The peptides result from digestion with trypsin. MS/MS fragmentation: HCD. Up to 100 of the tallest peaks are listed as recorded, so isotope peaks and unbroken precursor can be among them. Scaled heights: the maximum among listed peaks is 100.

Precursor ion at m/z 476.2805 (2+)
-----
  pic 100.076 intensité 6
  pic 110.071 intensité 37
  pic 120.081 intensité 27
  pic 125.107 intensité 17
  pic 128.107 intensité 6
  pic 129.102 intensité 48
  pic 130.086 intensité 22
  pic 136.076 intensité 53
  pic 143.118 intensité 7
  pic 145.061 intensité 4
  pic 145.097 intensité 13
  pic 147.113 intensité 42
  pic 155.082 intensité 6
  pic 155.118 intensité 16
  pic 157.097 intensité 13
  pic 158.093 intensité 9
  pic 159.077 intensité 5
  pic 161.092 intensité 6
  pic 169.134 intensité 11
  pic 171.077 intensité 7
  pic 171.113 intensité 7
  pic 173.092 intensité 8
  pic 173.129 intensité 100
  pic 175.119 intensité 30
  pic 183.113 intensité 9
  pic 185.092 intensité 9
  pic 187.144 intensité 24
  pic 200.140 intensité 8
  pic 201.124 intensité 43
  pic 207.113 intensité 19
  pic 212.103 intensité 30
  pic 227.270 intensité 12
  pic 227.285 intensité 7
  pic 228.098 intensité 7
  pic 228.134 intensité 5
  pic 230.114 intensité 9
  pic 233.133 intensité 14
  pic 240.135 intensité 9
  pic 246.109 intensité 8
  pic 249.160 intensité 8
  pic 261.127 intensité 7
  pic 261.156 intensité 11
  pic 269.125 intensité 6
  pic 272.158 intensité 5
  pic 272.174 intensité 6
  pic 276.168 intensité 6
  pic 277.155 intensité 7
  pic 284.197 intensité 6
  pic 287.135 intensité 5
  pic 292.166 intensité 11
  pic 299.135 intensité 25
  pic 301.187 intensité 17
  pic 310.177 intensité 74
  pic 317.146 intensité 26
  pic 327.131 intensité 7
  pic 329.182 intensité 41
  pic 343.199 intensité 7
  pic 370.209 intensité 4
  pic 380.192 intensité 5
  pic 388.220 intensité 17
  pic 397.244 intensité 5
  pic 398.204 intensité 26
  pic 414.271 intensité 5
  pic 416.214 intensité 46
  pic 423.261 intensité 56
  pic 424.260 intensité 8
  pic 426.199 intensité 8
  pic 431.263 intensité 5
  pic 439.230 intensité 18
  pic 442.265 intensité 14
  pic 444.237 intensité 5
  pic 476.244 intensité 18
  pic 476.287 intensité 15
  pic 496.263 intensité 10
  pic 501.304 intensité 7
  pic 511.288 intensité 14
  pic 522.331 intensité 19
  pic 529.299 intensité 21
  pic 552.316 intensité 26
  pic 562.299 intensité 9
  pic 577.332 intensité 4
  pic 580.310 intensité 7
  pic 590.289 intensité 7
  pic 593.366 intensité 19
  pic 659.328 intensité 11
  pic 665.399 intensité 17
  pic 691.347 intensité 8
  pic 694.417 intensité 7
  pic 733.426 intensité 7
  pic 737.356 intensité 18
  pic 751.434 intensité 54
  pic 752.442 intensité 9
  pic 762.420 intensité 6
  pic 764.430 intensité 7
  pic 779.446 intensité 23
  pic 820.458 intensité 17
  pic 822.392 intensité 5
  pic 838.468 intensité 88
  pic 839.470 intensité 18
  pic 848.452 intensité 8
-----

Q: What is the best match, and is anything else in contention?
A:
- LSGTAVIYK, 99%

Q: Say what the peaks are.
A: {"129.102": "y1-H2O+", "130.086": "y1-NH3+", "136.076": "imm(Y)", "147.113": "y1+", "173.129": "a2+", "183.113": "b2-H2O+", "201.124": "b2+", "212.103": "internal GTA-H2O", "228.098": "internal SGT-H2O", "230.114": "internal GTA", "240.135": "b3-H2O+", "246.109": "internal SGT", "272.158": "internal TAV", "284.197": "internal AVI", "292.166": "y2-H2O+", "310.177": "y2+", "317.146": "internal SGTA", "329.182": "internal GTAV", "423.261": "y3+", "424.260": "y3+ M+1", "501.304": "a6+", "511.288": "b6-H2O+", "522.331": "y4+", "529.299": "b6+", "593.366": "y5+", "694.417": "y6+", "733.426": "y7-H2O+", "751.434": "y7+", "752.442": "y7+ M+1", "820.458": "y8-H2O+", "838.468": "y8+", "839.470": "y8+ M+1"}
Another precursor seems to contribute: ATNLLYTR/2 at m/z 476.27, with b2+ 173.092, y1+ 175.119, y2+ 276.168, b3+ 287.135, y3+ 439.230, y4+ 552.316, y5+ 665.399, y6+ 779.446